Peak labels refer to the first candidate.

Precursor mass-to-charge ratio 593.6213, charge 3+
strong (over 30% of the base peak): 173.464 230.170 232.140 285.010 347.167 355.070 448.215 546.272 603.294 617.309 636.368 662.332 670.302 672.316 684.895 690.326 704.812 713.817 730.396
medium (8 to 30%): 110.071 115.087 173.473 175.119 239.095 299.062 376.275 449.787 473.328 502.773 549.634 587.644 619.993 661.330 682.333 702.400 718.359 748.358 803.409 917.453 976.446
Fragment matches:
mz,ion
690.326,b_5
232.140,y_2
448.215,y_4
230.170,cleaved tag
672.316,b_5-18
546.272,b_3
603.294,b_4
662.332,a_5
347.167,y_3
803.409,b_6
976.446,y_10
917.453,b_8
748.358,y_7
661.330,y_6
175.119,y_1
What it could be:
  (+229.16)-NSN(+0.98)GSLGGNSNVTN(+0.98)GR | fair
  (+229.16)-N(+0.98)SNGSLGGNSNVTN(+0.98)GR | speculative
Positional isomers that this scan does not fully resolve.
Taxon: Chaetomium thermophilum
Measured neutral mass: 1777.842 Da

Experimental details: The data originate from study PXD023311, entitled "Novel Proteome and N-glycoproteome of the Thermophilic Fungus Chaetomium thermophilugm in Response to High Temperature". Organism(s): Thermochaetoides thermophila. The enzyme used for digestion was trypsin. Instrument: Q Exactive Plus; fragmentation: HCD.